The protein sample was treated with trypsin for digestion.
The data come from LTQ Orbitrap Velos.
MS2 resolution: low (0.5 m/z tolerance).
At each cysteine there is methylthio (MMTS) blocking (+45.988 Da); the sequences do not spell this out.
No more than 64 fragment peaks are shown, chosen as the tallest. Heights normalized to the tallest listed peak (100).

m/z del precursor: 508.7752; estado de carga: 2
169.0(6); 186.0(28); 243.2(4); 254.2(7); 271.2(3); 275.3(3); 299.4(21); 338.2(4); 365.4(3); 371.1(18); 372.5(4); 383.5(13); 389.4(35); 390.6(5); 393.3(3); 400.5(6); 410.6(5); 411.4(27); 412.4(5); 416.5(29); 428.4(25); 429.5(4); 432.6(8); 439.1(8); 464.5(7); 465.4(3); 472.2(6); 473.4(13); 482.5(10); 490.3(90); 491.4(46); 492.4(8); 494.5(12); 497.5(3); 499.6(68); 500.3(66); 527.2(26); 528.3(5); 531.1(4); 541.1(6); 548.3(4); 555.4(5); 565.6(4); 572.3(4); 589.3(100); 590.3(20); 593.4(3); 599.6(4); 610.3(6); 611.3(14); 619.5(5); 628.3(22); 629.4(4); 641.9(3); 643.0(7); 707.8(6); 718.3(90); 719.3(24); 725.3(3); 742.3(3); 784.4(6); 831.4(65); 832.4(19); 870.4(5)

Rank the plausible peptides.
ANLEVTNQK
Confidence in the match: very likely

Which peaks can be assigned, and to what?
169.0 (b2-NH3), 186.0 (b2), 271.2 (a3), 275.3 (y2), 299.4 (b3), 371.1 (y3-H2O), 389.4 (y3), 390.6 (y3 isotope), 416.5 (y7++), 428.4 (b4), 429.5 (b4 isotope), 472.2 (y4-H2O), 473.4 (y8++), 490.3 (y4), 499.6 (p-H2O++), 527.2 (b5), 528.3 (b5 isotope), 572.3 (y5-NH3), 589.3 (y5), 590.3 (y5 isotope), 610.3 (b6-H2O), 611.3 (b6-NH3), 628.3 (b6), 629.4 (b6 isotope), 718.3 (y6), 719.3 (y6 isotope), 725.3 (b7-NH3), 742.3 (b7), 831.4 (y7), 832.4 (y7 isotope), 870.4 (b8)

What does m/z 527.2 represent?
Ion b5 is the peak at m/z 527.2: the first 5 residues (ANLEV), charge 1+.